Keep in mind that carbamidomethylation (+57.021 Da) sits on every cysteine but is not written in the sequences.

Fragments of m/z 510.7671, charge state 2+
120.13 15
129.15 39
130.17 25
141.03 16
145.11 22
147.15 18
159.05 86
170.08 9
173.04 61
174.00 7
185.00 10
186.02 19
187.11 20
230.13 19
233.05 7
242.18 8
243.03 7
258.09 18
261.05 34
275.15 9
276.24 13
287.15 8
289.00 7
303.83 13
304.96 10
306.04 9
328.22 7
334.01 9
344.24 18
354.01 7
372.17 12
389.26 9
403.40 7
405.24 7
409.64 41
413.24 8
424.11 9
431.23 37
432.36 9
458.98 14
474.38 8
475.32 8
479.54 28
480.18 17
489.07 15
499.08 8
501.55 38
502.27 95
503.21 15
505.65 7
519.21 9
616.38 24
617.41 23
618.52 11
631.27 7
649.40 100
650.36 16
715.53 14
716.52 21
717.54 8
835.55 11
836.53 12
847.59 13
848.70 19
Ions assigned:
- Imm-F, 120.13
- y1-H2O, 129.15
- y1, 147.15
- Imm-W, 159.05
- b3, 186.02
- y2-NH3, 187.11
- y3, 261.05
- a4, 344.24
- b4-H2O, 354.01
- b4, 372.17
- y5-H2O, 413.24
- y5, 431.23
- y5 iso1, 432.36
- prec-H2O^2, 501.55
- y6, 502.27
- y6 iso1, 503.21
- b5, 519.21
- y7-H2O, 631.27
- y7, 649.40
- y7 iso1, 650.36
- y8, 835.55
Candidate sequences:
1. GGAWFAGLGGK (99%)
Mods: none | Monoisotopic mass: 1019.5189 Da | Error: +0.8 ppm | Share of listed intensity explained: 50% | From protein: NADH-quinone oxidoreductase subunit F (nuoF, A0AAX3WMA2) | Residues: 224-234 | Organism: Methylorubrum extorquens | Observed mass: 1019.520 Da | Order not shown by the fragments: G1-A3, G7-L8

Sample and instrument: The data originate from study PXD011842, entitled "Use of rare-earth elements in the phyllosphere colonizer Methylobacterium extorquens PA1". Sample origin: Methylorubrum extorquens PA1. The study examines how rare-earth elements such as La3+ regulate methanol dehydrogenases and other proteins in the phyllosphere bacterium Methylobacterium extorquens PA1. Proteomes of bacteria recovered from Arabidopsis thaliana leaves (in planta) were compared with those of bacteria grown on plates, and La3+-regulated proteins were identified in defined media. Experimental condition: strain: PA1; material: bacterial cells; setting: in planta (Arabidopsis thaliana phyllosphere). Digestion: trypsin. Acquisition details: instrument Orbitrap Fusion, fragmentation HCD. Expect fragment mass errors of up to 0.5 m/z.